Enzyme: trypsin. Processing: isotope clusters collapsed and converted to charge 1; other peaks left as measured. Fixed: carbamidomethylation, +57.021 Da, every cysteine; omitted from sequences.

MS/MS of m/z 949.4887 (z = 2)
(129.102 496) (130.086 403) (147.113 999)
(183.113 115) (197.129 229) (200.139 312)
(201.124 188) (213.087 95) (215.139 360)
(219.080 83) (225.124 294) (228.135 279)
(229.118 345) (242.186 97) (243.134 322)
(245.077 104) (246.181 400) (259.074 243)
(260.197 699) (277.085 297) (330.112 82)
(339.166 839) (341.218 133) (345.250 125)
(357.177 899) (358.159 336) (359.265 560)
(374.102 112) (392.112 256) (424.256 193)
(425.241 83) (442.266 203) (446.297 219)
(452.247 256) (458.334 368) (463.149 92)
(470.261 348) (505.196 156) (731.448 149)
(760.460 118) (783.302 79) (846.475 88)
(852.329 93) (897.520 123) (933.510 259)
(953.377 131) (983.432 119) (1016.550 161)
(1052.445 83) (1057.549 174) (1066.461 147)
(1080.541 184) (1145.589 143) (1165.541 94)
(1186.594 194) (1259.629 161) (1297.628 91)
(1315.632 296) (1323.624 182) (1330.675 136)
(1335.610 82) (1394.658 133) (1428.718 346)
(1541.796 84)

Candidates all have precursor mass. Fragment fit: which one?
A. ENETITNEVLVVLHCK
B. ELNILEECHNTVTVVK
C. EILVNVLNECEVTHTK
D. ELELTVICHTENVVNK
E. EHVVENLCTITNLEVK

B, which is ELNILEECHNTVTVVK. Count the b and y ions that match: 1 for A, 14 for B, 2 for C, 2 for D and 2 for E.

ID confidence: 0.99
Ions assigned:
- y1-H2O, 129.102
- y1-NH3, 130.086
- y1, 147.113
- internal TV-H2O, 183.113
- internal LN-CO, 200.139
- internal TV, 201.124
- a2, 215.139
- b2-H2O, 225.124
- internal LN, 228.135
- b2, 243.134
- y2, 246.181
- b3-H2O, 339.166
- internal LNI, 341.218
- y3, 345.250
- b3, 357.177
- a4, 442.266
- y4, 446.297
- b4-H2O, 452.247
- b4, 470.261
- y7, 760.460
- y8, 897.520
- y9, 1057.549
- y10, 1186.594
- y11-H2O, 1297.628
- y11, 1315.632
- b11-H2O, 1335.610
- y12, 1428.718
- y13, 1541.796